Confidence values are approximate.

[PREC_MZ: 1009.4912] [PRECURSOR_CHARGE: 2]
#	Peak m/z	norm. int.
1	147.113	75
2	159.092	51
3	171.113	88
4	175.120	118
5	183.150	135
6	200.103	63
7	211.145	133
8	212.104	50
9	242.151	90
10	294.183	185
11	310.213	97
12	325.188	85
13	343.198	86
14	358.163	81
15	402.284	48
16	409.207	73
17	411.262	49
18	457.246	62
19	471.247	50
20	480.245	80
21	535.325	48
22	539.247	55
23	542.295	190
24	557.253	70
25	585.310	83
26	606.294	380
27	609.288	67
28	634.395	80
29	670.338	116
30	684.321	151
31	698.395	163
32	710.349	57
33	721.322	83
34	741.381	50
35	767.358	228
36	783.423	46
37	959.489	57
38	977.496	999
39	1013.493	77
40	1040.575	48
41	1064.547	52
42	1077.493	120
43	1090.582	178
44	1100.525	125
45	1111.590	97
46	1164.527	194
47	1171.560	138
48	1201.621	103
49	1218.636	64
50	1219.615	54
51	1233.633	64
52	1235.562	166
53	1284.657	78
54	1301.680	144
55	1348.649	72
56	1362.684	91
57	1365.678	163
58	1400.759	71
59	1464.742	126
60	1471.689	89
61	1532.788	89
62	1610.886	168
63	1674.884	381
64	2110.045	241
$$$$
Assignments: 977.496 [precursor-CH4SO++], 606.294 [y6], 1164.527 [y12], 542.295 [y6-CH4SO], 1235.562 [y13], 1171.560 [y13-CH4SO], 1100.525 [y12-CH4SO], 1077.493 [y11], 670.338 [b7], 721.322 [y7], 1013.493 [y11-CH4SO], 147.113 [y1], 1348.649 [y14], 557.253 [b6], 609.288 [y13-H2O++], 200.103 [b3], 539.247 [y11++], 783.423 [b8]
Likeliest peptide: AGAIDELLASGALDDPSGM[Oxidation]AK (90%)
PTMs: oxidation on M19; Formula: C84H140N22O33S; Error: +0.2 ppm; Species: Streptomyces rimosus; Order not shown by the fragments: A1-A3, I4-E6, G11-D14, P16-A20

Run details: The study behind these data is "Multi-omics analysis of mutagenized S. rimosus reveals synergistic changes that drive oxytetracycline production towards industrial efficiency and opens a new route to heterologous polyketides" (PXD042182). The specimen is from Streptomyces rimosus subsp. rimosus. Experimental condition: material: cells. Digestion: trypsin. MS instrument: Q Exactive HF. Peaks come from MaxQuant's processed lists, in which most multiply charged fragments are given as 1+.